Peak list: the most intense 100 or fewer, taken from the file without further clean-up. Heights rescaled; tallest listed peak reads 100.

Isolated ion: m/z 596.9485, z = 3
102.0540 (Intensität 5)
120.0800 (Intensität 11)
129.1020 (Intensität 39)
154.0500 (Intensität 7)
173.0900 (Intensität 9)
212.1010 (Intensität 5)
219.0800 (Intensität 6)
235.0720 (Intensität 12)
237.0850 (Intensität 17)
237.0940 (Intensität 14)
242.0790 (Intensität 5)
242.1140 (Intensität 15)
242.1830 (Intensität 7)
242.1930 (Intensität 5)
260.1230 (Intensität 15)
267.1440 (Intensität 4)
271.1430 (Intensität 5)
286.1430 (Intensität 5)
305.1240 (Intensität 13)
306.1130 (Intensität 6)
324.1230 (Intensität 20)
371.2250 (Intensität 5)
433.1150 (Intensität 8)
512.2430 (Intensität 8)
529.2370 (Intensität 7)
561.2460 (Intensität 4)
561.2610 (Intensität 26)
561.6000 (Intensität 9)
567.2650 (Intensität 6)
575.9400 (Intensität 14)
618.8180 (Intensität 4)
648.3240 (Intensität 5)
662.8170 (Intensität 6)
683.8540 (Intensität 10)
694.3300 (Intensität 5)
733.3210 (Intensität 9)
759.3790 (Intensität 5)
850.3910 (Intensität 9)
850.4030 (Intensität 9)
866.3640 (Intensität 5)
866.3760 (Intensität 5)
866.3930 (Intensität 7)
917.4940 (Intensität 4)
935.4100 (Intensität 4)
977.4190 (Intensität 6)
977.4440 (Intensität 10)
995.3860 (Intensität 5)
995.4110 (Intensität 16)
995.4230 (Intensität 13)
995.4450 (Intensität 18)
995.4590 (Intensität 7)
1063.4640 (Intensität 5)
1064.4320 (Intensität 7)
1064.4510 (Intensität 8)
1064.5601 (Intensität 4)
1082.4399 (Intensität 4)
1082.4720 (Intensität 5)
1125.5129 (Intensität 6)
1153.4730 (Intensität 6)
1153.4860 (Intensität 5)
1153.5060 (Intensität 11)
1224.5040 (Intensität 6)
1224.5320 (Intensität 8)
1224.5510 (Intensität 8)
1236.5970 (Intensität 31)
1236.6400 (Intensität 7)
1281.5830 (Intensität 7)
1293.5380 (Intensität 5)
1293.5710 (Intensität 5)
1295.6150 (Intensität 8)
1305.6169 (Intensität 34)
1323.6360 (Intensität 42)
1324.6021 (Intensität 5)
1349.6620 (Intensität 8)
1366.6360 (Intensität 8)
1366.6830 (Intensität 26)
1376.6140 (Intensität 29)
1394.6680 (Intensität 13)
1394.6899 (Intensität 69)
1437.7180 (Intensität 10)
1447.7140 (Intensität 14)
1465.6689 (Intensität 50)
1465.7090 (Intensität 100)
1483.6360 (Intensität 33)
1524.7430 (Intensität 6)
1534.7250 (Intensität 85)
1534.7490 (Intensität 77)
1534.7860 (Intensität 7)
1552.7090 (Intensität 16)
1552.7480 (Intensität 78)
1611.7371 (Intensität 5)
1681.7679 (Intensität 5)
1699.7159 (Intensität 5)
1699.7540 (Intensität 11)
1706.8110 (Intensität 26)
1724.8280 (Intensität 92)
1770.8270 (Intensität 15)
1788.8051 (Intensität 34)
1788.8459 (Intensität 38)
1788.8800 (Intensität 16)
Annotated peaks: 102.0540 immonium E | 120.0800 immonium F | 173.0900 y2-CH4SO | 219.0800 y2-H2O | 237.0940 y2 | 242.1830 b2 | 260.1230 y3-CH4SO | 306.1130 y3-H2O | 324.1230 y3 | 371.2250 b3 | 529.2370 ENER internal | 618.8180 b10++ | 850.3910 b15++ | 917.4940 b7 | 1064.5601 b8 | 1236.5970 b10 | 1305.6169 b11-H2O | 1323.6360 b11 | 1366.6830 a12 | 1394.6680 b12 | 1437.7180 a13 | 1447.7140 b13-H2O | 1465.7090 b13 | 1483.6360 y14-CH4SO | 1524.7430 a14 | 1534.7250 b14-H2O | 1552.7480 b14 | 1611.7371 y15-CH4SO | 1681.7679 b15-H2O | 1699.7540 b15 | 1788.8051 prec
Peptide call: LKENERFFGDSAASM[Oxidation]A
How sure: 0.99
Could also be: nothing close
PTMs: oxidation on M15
Formula: C76H117N21O27S
Bonds covered: 10 of 15
Neutral mass: 1787.824 Da

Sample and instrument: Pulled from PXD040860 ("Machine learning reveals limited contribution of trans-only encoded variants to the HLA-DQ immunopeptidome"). Sample species: Homo sapiens. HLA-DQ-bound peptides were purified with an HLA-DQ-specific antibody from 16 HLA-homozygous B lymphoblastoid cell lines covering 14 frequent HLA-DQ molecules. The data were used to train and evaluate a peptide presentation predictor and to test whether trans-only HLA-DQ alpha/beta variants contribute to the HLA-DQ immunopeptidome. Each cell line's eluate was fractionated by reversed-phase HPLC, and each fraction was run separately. Conditions of this sample: run type: fraction series; strain: IHW09061; material: HLA-homozygous B lymphoblastoid cells; medium: RPMI with 15% fetal bovine serum and sodium pyruvate; extract: HLA-DQ-bound peptides (SPVL3 antibody affinity eluate); fraction: RP-HPLC fraction 20. Enzyme field: none; sample not digested. Tandem mass spectra were obtained on TripleTOF 5600.